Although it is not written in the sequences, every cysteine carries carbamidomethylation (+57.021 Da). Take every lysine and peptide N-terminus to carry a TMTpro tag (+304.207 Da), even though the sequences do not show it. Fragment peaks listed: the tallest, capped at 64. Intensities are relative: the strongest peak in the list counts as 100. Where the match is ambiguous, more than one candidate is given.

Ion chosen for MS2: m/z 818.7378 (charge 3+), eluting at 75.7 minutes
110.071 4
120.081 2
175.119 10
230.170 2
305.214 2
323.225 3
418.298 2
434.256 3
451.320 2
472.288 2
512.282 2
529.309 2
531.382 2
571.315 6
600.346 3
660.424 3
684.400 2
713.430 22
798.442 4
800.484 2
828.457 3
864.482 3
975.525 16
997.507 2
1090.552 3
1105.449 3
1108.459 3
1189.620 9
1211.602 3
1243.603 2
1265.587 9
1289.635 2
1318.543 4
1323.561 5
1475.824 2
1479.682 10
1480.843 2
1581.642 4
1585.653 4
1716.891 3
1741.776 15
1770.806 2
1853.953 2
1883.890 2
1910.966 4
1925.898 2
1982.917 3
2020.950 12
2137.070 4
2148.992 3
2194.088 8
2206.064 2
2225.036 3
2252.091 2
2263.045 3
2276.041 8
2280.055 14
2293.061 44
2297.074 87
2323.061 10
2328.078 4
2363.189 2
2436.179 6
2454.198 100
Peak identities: y1+ +R = 175.12; y4+ +PSI = 472.29; y5+ +G = 529.31; y6+ +A = 600.35; y7+ +I = 713.43; y8+ +D = 828.46; y9+ +F = 975.53; y10+ +D = 1090.55; y11+ +V = 1189.62; y16+ = 1770.81; y17+ +I = 1883.89; y18+ +H = 2020.95; b1+ +E = 434.26; b2+ +H = 571.32; b3+ +I = 684.40; b4+ +N = 798.44; b8+ = 1265.59; b10+ +VD = 1479.68; b12+ +FD = 1741.78; b14+ +IA = 1925.90; b15+ +G = 1982.92; y5-NH3+ = 512.28; b17-H2O+ = 2148.99; b18-NH3+ = 2263.05; prec+ = 2454.20; Imm-H = 110.07; Imm-F = 120.08; whole tag = 305.21
Peptide: EHINLGCDVDFDIAGPSIR, carrying a sodium ion in place of a proton (+21.982 Da) at an undetermined site
Posterior probability: 0.90
Protein: Non-selective voltage-gated ion channel VDAC1 (Vdac1, Q9Z2L0)
Position in protein: 121-139
Organism: Rattus norvegicus
Precursor neutral mass: 2453.192 Da

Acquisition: Biological source: Rattus norvegicus. The sample: material: hippocampus; time: young adult (8 weeks old at start); tmt mix: ethanol gavage and water gavage rats; fraction: 18. enzyme=trypsin. Instrument for these spectra: Q Exactive HF.